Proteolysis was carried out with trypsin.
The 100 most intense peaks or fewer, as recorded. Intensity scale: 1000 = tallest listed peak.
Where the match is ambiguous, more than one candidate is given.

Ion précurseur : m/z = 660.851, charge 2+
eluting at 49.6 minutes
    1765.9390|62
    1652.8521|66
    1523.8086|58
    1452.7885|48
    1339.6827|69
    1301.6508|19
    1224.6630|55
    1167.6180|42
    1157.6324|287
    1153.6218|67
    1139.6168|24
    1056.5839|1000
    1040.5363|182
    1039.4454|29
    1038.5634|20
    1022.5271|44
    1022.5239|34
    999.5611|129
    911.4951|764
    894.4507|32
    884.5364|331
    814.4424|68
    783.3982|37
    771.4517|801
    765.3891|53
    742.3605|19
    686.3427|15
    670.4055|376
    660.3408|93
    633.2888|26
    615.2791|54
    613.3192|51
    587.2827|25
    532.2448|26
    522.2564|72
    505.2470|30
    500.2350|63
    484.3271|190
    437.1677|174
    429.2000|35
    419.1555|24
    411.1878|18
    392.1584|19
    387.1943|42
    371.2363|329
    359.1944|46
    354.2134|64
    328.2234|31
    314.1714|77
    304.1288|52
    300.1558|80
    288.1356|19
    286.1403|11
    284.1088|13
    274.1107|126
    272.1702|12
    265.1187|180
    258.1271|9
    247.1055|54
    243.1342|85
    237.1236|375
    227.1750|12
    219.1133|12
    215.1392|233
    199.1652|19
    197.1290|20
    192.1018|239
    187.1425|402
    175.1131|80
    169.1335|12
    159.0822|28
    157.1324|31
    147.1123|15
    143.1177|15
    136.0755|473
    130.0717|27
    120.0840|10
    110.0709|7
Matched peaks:
imm Y 136.0755
internal-PV-28 169.1335
internal-IT-28 187.1425
internal-PV 197.1290
internal-IT 215.1392
a2 237.1236
b2-18 247.1055
b2 265.1187
internal-GDI 286.1403
internal-TW 288.1356
b3-18 304.1288
y3-17 354.2134
y3 371.2363
b4-18 419.1555
b4 437.1677
y4 484.3271
b5-18 532.2448
b6-18 633.2888
y5 670.4055
y6 771.4517
y7 884.5364
y8 999.5611
y9 1056.5839
y10-18 1139.6168
y10 1157.6324
Putative peptide: YTGDITWLPVR (prob. 0.99)
Mods: none | Formula: C62H93N15O17 | Calculated mass: 1319.6874 Da | Residues the ladder does not order: P9-R11